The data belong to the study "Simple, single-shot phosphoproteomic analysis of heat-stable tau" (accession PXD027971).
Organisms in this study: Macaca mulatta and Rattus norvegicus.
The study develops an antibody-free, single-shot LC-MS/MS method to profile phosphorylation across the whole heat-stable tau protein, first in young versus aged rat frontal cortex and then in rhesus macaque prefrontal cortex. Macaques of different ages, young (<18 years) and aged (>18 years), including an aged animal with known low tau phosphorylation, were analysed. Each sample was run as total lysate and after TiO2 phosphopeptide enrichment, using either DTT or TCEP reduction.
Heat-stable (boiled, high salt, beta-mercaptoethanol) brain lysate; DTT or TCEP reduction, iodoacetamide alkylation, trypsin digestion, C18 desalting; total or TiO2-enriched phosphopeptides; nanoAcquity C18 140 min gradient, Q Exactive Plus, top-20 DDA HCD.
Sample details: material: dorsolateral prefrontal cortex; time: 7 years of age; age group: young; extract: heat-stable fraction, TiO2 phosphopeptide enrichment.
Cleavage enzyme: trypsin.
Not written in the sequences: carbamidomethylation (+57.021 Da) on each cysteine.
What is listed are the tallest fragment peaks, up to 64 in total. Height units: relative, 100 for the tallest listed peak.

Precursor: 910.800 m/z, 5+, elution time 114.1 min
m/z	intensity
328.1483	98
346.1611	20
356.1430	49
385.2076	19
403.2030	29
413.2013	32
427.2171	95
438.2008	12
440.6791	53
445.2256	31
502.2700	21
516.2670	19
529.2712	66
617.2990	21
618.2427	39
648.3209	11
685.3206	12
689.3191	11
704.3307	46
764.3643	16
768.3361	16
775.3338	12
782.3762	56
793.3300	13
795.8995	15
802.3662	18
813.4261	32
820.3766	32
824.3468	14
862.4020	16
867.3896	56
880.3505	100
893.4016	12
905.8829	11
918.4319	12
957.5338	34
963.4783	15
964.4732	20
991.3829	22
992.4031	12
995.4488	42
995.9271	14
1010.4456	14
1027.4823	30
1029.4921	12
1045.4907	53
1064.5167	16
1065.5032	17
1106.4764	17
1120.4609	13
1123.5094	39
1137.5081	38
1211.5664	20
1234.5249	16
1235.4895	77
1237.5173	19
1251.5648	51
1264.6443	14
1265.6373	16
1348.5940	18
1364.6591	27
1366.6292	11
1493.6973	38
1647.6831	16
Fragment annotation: 529.2712 (y4), 880.3505 (y7 +PSS[Phospho]), 440.6791 (y7(2+)), 1235.4895 (y10 +PEE), 618.2427 (y10(2+)), 1647.6831 (y14), 824.3468 (y14(2+)), 905.8829 (y15(2+) +Y), 820.3766 (b7), 1045.4907 (b9 +PQ), 1120.4609 (b20(2+)), 685.3206 (y6-H3PO4), 782.3762 (y7-H3PO4), 991.3829 (y8-H2O), 1137.5081 (y10-H3PO4), 802.3662 (b7-H2O), 1027.4823 (b9-H2O), 1211.5664 (b11-H3PO4), 356.1430 (int. PEE), 413.2013 (int. PSDL)
Match: EFQTGKEPQPS[Phospho]PPAQETGYSTLAQSYPSDLPEEPSS[Phospho]PQER (confidence 0.60); or EFQTGKEPQPS[Phospho]PPAQETGYSTLAQSYPSDLPEEPS[Phospho]SPQER (confidence 0.10)
Precursor neutral mass: 4548.964 Da